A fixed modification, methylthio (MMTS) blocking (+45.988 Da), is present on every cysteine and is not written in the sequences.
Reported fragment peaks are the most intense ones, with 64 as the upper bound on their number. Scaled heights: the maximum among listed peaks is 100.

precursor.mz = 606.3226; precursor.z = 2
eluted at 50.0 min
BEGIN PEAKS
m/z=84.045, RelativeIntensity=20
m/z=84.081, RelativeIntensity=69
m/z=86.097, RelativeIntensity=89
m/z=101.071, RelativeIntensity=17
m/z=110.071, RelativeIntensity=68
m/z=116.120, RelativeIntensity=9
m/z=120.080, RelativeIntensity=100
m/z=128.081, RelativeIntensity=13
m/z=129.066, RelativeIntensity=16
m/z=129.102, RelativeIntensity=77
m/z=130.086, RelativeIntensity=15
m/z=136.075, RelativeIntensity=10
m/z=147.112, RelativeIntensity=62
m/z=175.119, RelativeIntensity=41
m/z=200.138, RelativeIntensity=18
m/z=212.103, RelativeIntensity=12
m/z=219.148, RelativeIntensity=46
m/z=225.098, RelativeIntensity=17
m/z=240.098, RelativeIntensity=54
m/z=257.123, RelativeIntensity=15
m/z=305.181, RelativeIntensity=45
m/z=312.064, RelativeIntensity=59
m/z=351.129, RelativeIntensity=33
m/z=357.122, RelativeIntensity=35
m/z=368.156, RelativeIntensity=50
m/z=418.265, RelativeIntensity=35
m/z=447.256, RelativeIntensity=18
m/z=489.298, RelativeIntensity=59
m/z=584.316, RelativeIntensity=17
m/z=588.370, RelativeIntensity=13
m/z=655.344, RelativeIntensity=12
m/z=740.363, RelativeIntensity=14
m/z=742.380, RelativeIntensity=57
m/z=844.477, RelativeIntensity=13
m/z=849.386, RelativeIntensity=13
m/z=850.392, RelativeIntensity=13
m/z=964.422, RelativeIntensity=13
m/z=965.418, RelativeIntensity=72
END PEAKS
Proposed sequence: (pyro)-QQQQQVALGTK - 0.99
Elemental formula: C51H86N16O18 | Calculated mass: 1210.6306 Da | Precursor error: +0.0 ppm | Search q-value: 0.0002 | Protein: Serine/threonine-protein kinase KIN2 (KIN2, P13186) | Precursor neutral mass: 1210.631 Da
Peak identities: 147.112 y1+; 305.181 y3+; 418.265 y4+; 489.298 y5+; 588.370 y6+; 844.477 y8+; 240.098 b2+; 368.156 b3+; 129.102 y1-H2O+; 130.086 y1-NH3+; 351.129 b3-NH3+; 84.045 a1+; 212.103 a2+; 84.081 K-NH3 immonium; 86.097 L/I immonium; 101.071 Q immonium

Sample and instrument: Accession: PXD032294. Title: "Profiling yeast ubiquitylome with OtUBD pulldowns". Sample source (organism): Saccharomyces cerevisiae. Conditions of this sample: material: whole cell lysate, affinity pulldown eluate; medium: YPD; time: mid-exponential phase. Protease: trypsin. Instrument used: Q Exactive.